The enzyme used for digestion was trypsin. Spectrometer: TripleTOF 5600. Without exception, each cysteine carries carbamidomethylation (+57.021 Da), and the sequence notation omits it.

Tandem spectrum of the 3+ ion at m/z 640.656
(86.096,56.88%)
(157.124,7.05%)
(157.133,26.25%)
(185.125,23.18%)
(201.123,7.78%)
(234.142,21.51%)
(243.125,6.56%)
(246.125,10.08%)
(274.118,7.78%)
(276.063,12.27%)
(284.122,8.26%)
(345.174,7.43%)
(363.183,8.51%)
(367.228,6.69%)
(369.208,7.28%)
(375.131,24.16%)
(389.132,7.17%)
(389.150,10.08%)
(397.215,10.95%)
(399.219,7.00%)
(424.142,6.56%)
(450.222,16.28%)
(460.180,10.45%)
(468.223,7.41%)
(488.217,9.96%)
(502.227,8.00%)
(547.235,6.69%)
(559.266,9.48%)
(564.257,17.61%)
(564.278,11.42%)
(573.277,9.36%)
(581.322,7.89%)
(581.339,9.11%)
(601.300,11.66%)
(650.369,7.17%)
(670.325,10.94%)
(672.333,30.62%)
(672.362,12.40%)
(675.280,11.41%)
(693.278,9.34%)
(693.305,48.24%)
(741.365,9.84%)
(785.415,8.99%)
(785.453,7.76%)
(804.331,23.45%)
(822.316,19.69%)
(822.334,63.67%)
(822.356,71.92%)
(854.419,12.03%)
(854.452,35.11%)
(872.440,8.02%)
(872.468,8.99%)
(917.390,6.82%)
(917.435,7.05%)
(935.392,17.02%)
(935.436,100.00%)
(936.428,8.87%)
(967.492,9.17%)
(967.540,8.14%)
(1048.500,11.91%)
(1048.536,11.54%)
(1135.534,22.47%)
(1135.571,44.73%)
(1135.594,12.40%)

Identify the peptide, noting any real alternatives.
AIVDCIISIIEENSESK 0.99

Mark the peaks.
immonium L/I 86.096
a(2) 157.133
b(2) 185.125
internal-IS 201.123
y(2) 234.142
y(5)-NH3++ 274.118
internal-DC 276.063
y(3)-H2O 345.174
y(3) 363.183
internal-VDC 375.131
b(4) 399.219
y(4) 450.222
y(8)++ 468.223
internal-DCII 502.227
y(5)-NH3 547.235
y(10)-H2O++ 559.266
y(5) 564.257
b(6) 672.333
y(12)-H2O++ 672.362
y(6)-H2O 675.280
y(6) 693.305
b(7) 785.415
y(7)-H2O 804.331
y(7) 822.356
b(8)-H2O 854.452
b(8) 872.468
y(8)-H2O 917.435
y(8) 935.436
b(9)-H2O 967.540
y(9) 1048.500
y(10) 1135.534